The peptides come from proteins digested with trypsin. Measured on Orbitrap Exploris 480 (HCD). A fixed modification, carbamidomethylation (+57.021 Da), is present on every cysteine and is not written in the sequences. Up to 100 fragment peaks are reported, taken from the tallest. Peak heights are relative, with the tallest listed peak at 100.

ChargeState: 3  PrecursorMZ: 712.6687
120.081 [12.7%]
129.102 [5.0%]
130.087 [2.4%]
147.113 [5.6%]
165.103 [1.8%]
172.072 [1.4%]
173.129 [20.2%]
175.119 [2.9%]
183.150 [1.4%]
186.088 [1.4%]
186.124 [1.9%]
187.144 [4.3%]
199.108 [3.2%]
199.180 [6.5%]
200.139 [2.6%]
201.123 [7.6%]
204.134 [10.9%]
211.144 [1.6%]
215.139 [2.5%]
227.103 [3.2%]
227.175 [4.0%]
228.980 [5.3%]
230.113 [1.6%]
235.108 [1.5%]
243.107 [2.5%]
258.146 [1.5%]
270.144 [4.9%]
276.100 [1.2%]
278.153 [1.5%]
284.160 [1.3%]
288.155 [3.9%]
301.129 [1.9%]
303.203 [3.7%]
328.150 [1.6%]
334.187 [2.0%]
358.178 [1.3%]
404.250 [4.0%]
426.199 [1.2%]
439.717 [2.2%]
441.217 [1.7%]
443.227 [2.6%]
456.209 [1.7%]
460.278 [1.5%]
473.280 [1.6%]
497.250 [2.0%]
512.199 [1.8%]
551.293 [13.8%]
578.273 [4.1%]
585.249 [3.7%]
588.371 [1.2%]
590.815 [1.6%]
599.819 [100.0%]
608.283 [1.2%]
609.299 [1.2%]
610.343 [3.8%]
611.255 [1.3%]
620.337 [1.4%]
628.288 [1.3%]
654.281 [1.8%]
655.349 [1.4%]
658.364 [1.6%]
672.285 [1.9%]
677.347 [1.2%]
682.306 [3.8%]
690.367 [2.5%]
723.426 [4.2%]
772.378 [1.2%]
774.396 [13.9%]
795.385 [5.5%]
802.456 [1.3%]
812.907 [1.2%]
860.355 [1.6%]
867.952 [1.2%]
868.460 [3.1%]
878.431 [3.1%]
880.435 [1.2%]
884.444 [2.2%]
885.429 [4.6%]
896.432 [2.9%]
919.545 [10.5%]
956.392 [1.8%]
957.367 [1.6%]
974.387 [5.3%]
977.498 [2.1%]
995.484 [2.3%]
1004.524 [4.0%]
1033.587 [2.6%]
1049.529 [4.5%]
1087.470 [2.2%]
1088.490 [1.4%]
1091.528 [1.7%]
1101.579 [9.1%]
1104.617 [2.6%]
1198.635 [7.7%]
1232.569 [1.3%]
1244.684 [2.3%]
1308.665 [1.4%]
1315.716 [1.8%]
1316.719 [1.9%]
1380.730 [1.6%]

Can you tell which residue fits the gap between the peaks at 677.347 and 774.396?
The two peaks differ by 97.049; this matches proline (P), residue mass 97.053.

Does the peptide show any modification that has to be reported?
None.

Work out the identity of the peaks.
774.396 (y6), 120.081 (imm F), 147.113 (y1), 974.387 (b9), 129.102 (y1-18), 885.429 (y7-17), 1049.529 (y8), 578.273 (y4), 585.249 (b5), 227.103 (b2), 199.108 (a2), 130.087 (y1-17), 1087.470 (b10), 672.285 (b6), 654.281 (b6-18), 441.217 (y3), 456.209 (b4), 860.355 (b8), 328.150 (b3), 957.367 (b9-17), 278.153 (y2), 677.347 (y5)

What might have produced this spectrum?
PETQESMGNIFQPVHYMK, 99%

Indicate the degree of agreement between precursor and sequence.
The deviation from the calculated m/z of 712.6678 is +1.3 ppm.

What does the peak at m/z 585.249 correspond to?
The ion b5 gives the peak at m/z 585.249; it corresponds to the first 5 residues (PETQE), charge 1+.

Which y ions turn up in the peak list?
y1, y2, y3, y4, y5, y6 and y8.

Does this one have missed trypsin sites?
It has none.